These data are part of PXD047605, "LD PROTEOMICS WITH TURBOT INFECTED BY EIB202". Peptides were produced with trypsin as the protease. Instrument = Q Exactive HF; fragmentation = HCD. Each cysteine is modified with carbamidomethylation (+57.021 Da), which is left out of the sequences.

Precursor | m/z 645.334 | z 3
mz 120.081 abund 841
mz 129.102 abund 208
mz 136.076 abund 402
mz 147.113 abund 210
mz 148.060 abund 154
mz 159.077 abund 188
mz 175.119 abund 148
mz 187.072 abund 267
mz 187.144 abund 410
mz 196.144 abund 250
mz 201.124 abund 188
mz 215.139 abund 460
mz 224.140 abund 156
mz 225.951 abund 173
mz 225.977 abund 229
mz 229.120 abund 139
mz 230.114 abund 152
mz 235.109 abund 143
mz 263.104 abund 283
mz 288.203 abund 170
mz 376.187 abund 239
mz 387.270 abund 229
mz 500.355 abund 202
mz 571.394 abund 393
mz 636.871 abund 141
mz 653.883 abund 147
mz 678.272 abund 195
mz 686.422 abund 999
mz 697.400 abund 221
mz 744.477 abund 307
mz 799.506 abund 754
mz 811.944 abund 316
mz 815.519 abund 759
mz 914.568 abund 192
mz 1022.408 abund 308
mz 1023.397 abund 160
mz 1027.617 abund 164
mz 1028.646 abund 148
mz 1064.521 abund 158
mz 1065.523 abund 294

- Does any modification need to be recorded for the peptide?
  No modification to report.

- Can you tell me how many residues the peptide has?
  A total of 17 residues.

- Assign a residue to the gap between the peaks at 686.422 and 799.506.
  The gap comes to 113.084. The residue that fits is leucine or isoleucine (L/I), residue mass 113.084.

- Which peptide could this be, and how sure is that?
  DAAEQYTQDILDALVLR
Est. probability: 99%

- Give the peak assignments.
  175.119 [y1]; 288.203 [y2]; 387.270 [y3]; 500.355 [y4]; 571.394 [y5]; 686.422 [y6]; 799.506 [y7]; 1027.617 [y9]; 187.072 [b2]; 678.272 [b6]; 1022.408 [b9]; 159.077 [a2]; 230.114 [a3]; 136.076 [imm(Y)]

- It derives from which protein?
  Putative zinc finger protein 592 (SMAX5B_009993, A0A2U9BYG6), residues 1224 to 1240; the same sequence is also encoded elsewhere (other genes: 2).

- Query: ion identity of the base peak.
  At m/z 686.422: y6, corresponding to the last 6 residues (DALVLR), charge 1+.

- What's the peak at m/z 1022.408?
  Identity of m/z 1022.408: b9 - the first 9 residues (DAAEQYTQD), charge 1+.

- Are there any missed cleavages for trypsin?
  Missed cleavages: none.